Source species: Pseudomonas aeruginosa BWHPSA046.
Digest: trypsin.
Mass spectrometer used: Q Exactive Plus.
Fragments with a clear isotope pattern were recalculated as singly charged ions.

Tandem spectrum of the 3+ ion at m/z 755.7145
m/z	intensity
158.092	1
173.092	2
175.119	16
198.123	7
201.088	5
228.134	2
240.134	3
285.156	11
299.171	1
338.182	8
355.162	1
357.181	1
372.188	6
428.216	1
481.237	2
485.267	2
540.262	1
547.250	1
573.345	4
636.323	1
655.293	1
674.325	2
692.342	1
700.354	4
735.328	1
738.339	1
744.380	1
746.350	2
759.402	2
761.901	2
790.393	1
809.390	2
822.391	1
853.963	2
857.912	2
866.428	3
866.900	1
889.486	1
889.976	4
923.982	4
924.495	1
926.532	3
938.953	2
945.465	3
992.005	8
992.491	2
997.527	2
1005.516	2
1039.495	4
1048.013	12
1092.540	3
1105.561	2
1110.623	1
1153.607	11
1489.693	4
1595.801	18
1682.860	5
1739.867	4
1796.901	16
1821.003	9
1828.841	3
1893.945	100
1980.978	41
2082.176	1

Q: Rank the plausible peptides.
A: [Carbamidomethyl]-INSPGGSPVQSGYIYDEIRR (prob. 0.90)

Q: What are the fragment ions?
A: 1893.945 = y17+, 1980.978 = y18+, 175.119 = y1+, 1796.901 = y16+, 1048.013 = y19++, 285.156 = b2+, 372.188 = b3+, 1682.860 = y14+, 1739.867 = y15+, 1039.495 = y19-NH3++, 700.354 = y11++, 573.345 = y4+, 866.428 = b9+, 228.134 = int(VQ), 938.953 = y17-NH3++, 355.162 = b3-NH3+, 636.323 = y10++, 158.092 = y1-NH3+

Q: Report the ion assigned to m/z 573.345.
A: Identity of m/z 573.345: y4+ - the last 4 residues (EIRR), charge 1+.

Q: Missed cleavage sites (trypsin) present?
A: The peptide has 1, after R19.

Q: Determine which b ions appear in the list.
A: b2, b3 and b9.

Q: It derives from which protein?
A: Peptidase (sppA, A0A073A4X2), residues 114 to 133 (shared; other genes: 1).